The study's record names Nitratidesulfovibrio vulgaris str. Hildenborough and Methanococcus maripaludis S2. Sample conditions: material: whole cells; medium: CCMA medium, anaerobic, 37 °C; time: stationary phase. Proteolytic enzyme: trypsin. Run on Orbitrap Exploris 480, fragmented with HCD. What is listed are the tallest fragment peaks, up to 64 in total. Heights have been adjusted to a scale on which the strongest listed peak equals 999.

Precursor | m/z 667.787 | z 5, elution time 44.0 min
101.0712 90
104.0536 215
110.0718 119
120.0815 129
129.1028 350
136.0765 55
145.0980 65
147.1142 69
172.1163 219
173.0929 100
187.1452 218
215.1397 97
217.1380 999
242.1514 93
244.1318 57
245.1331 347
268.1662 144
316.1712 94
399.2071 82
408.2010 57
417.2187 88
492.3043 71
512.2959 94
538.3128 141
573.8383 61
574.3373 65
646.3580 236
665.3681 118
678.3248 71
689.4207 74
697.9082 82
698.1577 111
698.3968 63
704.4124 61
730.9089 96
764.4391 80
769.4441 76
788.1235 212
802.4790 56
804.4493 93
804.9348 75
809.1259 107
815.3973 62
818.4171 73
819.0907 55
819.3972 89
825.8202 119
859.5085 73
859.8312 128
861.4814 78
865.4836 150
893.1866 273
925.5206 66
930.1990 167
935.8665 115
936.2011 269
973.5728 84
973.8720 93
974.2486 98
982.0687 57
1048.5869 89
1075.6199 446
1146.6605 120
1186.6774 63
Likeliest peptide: MIATIQTTLGTIKIELFADKAPITVENFKK, confident
Monoisotopic mass: 3333.8622 Da; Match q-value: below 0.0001; Order not fixed by the main ion series: M1-I2, G10-K13, D19-K20, P22-I23, E26-K29
Ion assignments: {"y(1)": 147.1142, "y(5)": 665.3681, "y(6)": 764.4391, "y(7)": 865.4836, "y(9)": 1075.6199, "y(9)(2+)": 538.3128, "y(10)": 1146.6605, "y(10)(2+)": 573.8383, "y(13)(2+)": 730.9089, "y(14)(2+)": 804.4493, "y(15)(3+)": 574.3373, "y(16)(2+)": 925.5206, "y(17)(2+)": 982.0687, "y(21)(3+)": 788.1235, "y(22)(3+)": 825.8202, "y(23)(3+)": 859.5085, "y(24)(3+)": 893.1866, "y(25)(3+)": 935.8665, "b(2)": 245.1331, "b(3)": 316.1712, "b(4)": 417.2187, "b(18)(2+)": 973.5728, "y(1)-18": 129.1028, "b(4)-18": 399.2071, "b(5)-18": 512.2959, "a(2)": 217.1380, "int(AT-28)": 145.0980, "int(AT)": 173.0929, "int(TI-28)": 187.1452, "int(TI)": 215.1397, "int(IQ)": 242.1514, "int(DK)": 244.1318, "imm(Q)": 101.0712, "imm(M)": 104.0536, "imm(F)": 120.0815, "y(25)(3+) isotope": 936.2011}